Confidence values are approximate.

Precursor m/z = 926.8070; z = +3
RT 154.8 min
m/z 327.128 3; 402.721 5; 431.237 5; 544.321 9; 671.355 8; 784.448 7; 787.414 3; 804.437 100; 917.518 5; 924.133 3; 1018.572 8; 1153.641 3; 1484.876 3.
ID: IGIGAQMLGLAQGC[Carbamidomethyl]FDQTIPYLQQR (confidence 90%)
Mods: carbamidomethylation on C14
Chemical formula: C122H196N34O36S2
Calculated monoisotopic mass: 2777.3993 Da
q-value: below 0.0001
Precursor neutral mass: 2777.399 Da
Explained peaks: y6++ (402.721), y3 (431.237), y4 (544.321), b7 (671.355), b8 (784.448), y6-NH3 (787.414), y6 (804.437), y7 (917.518), y8 (1018.572), b12 (1153.641)

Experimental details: The origin of the sample is Caenorhabditis elegans. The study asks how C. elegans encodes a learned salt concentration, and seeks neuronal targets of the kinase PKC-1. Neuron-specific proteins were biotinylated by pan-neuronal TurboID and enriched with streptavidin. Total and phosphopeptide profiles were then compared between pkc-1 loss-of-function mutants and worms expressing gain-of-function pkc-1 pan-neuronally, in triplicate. enzyme=trypsin. Recorded with HCD fragmentation (instrument: Q Exactive HF).